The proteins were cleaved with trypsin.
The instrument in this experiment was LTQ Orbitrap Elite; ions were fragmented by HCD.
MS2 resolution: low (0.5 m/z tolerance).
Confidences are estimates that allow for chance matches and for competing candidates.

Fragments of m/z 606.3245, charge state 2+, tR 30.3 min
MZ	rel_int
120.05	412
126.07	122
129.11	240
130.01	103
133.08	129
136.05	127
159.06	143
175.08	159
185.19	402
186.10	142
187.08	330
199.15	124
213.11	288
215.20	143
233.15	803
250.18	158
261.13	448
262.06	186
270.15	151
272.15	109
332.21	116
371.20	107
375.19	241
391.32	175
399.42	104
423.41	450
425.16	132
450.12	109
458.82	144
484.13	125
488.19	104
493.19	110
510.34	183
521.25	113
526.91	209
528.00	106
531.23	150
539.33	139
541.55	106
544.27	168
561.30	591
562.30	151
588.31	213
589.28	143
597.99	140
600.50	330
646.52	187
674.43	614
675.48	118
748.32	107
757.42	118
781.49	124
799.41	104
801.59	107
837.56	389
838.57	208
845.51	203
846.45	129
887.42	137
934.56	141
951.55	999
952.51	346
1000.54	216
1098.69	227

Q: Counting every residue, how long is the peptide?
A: 11 residues.

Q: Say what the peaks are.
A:
- y4, 332.21
- y6, 561.30
- y7, 674.43
- y8, 837.56
- y9, 951.55
- y10, 1098.69
- b3, 375.19
- y1-H2O, 129.11
- y6-NH3, 544.27
- b4-NH3, 521.25
- a2, 233.15
- a4, 510.34
- y3 or b2, 261.13
- b8-NH3 or y9-NH3, 934.56
- imm. F, 120.05
- imm. Y, 136.05
- y6 M+1, 562.30
- y7 M+1, 675.48
- y8 M+1, 838.57
- y9 M+1, 952.51

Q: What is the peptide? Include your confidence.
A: IFNYITQAGGK [99%]